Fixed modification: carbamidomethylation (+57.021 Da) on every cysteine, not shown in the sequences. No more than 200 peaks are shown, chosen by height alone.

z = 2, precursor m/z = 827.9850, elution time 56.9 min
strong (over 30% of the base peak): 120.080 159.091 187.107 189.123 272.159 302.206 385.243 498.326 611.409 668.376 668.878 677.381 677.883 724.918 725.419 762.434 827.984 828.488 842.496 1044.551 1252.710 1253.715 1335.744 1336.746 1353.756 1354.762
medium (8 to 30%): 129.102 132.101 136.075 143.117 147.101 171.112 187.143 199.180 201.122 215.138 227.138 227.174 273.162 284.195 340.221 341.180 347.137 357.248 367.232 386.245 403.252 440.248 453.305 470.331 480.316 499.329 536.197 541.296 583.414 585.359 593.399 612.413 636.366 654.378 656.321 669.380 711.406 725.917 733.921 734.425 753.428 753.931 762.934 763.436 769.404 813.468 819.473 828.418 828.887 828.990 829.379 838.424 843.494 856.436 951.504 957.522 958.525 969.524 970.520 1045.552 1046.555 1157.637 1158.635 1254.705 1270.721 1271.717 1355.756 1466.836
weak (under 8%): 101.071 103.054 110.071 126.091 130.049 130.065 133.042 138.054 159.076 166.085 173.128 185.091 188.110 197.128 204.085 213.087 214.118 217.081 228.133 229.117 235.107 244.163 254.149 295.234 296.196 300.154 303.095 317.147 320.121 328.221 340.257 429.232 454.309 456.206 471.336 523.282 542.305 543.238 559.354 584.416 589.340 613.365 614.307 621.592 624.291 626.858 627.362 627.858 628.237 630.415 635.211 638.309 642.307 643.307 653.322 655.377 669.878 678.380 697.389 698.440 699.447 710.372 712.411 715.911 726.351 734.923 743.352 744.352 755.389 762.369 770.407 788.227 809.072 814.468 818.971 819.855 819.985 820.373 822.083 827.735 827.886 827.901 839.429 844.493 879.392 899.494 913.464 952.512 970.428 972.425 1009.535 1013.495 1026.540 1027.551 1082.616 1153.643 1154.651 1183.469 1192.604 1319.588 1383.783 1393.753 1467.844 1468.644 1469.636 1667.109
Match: TGLLLLSDPDKVTIGL
Match confidence: confident, 99%
Not ruled out: n/a
Mods: none
Theoretical neutral mass: 1653.9553 Da
Error: +0.1 ppm
Share of listed intensity explained: 73%
Bond coverage: 13 of 15
Taxon: Homo sapiens
Residues whose order the peaks leave open: T1-G2, P9-D10
Identified fragments: 668.376 [b13-H2O^2] | 272.159 [b3] | 1353.756 [b13] | 828.488 [precursor^2 13C] | 724.918 [b14-H2O^2] | 498.326 [b5] | 725.419 [b14-H2O^2 13C] | 668.878 [b13-H2O^2 13C] | 385.243 [b4] | 827.984 [precursor^2] | 1354.762 [b13 13C] | 842.496 [y8] | 302.206 [y3] | 1252.710 [b12] | 677.381 [b13^2] | 1335.744 [b13-H2O] | 677.883 [b13^2 13C] | 1044.551 [y10] | 1253.715 [b12 13C] | 189.123 [y2] | 611.409 [b6] | 1336.746 [b13-H2O 13C] | 762.434 [b15^2] | 187.143 [internal TI-CO] | 1157.637 [y11] | 762.934 [b15^2 13C] | 341.180 [internal PDK] | 215.138 [internal TI] | 470.331 [a5] | 669.380 [b13-H2O^2 13C2] | 813.468 [b8] | 828.990 [precursor^2 13C2] | 654.378 [internal PDKVTI] | 403.252 [y4] | 957.522 [y9] | 1270.721 [y12] | 1045.552 [y10 13C] | 593.399 [b6-H2O] | 734.425 [b14^2 13C] | 499.329 [b5 13C] | 201.122 [internal LS] | 357.248 [a4] | 612.413 [b6 13C] | 843.494 [y8 13C] | 1158.635 [y11 13C] | 132.101 [y1] | 733.921 [b14^2] | 1355.756 [b13 13C2] | 171.112 [y2-H2O] | 367.232 [b4-H2O] | 725.917 [b14-H2O^2 13C2] | 583.414 [a6] | 480.316 [b5-H2O] | 541.296 [internal PDKVT] | 1271.717 [y12 13C] | 284.195 [y3-H2O] | 440.248 [internal PDKV] | 753.931 [b15-H2O^2 13C] | 1466.836 [b14] | 753.428 [b15-H2O^2] | 227.174 [internal LL] | 958.525 [y9 13C] | 273.162 [b3 13C] | 819.473 [precursor-NH3^2] | 199.180 [internal LL-CO] | 386.245 [b4 13C] | 1046.555 [y10 13C2] | 763.436 [b15^2 13C2] | 698.440 [b7] | 1467.844 [b14 13C] | 655.377 [internal PDKVTI 13C] | 254.149 [b3-H2O] | 818.971 [precursor-H2O^2] | 173.128 [internal LS-CO] | 1153.643 [b11] | 340.257 [internal LLL] | 814.468 [b8 13C] | 471.336 [a5 13C] | 429.232 [internal LLSD] | 159.076 [b2] | 678.380 [b13^2 13C2] | 456.206 [internal DPDK] | 1154.651 [b11 13C] | 1027.551 [y10-H2O 13C] | 630.415 [y6] | 244.163 [a3] | 626.858 [b12^2] | 1026.540 [y10-H2O] | 584.416 [a6 13C] | 734.923 [b14^2 13C2] | 185.091 [internal DP-CO] | 844.493 [y8 13C2] | 669.878 [b13-H2O^2 13C3] | 213.087 [internal DP] | 699.447 [b7 13C] | 627.858 [b12^2 13C2] | 627.362 [b12^2 13C] | 197.128 [internal TI-H2O]

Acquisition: The sample is from Homo sapiens. Trypsin digestion, strong anion exchange enrichment with 0.4/0.8/1.6 M NaCl elution, chondroitinase ABC partial depolymerization; LC-MS/MS with HCD on Q Exactive (some on Orbitrap Fusion); variable collision energy and sodium adducts. Conditions of this sample: material: urine. The peptide ions were fragmented by HCD.